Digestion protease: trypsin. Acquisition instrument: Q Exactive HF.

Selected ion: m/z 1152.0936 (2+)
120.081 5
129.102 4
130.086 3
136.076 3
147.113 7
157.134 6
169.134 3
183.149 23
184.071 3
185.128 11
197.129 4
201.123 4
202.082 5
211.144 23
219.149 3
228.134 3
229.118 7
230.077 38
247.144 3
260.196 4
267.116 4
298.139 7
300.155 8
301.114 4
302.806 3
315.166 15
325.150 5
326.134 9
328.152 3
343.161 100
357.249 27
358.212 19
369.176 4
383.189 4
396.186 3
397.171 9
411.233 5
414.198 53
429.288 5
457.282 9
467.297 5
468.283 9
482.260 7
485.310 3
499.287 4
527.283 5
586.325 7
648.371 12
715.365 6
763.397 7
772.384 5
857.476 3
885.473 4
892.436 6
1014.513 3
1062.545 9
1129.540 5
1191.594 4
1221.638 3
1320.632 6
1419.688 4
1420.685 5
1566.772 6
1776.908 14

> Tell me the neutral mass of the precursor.
2302.173 Da, where the mass equals 2 times (m/z − 1.00728).

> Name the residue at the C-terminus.
Lysine [K].

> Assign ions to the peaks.
y1 +K = 147.113; y2 +I = 260.196; y3 +P = 357.249; y4 +Q = 485.310; y5 +Y = 648.371; y6 +D = 763.397; y7 +E = 892.436; y9 +GL = 1062.545; y10 +E = 1191.594; y11 +E = 1320.632; y12 +V = 1419.688; y13 +F = 1566.772; y15 +PI = 1776.908; b2 +ND = 230.077; b3 +L = 343.161; b4 +A = 414.198; b5 +L = 527.283; y1-H2O = 129.102; y1-NH3 = 130.086; y4-H2O = 467.297; y4-NH3 = 468.283; b3-H2O = 325.150; b3-NH3 = 326.134; b4-H2O = 396.186; b4-NH3 = 397.171; a2 = 202.082; a3 = 315.166; a5 = 499.287; internal LA-CO = 157.134; internal LP-CO = 183.149; internal LA = 185.128; internal DL-CO = 201.123; internal LP = 211.144; internal FV-CO = 219.149; internal DL = 229.118; internal FV = 247.144; internal DLA = 300.155; internal PIF = 358.212; internal PIFV = 457.282; internal PIFVE = 586.325; internal PIFVEE = 715.365; immonium F = 120.081; immonium Y = 136.076; y12 M+1 = 1420.685

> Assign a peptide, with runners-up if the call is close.
NDLALPIFVEEGLEDYQPIK, probability 0.99

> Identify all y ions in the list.
y1, y2, y3, y4, y5, y6, y7, y9, y10, y11, y12, y13 and y15.

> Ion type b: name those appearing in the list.
b2, b3, b4 and b5.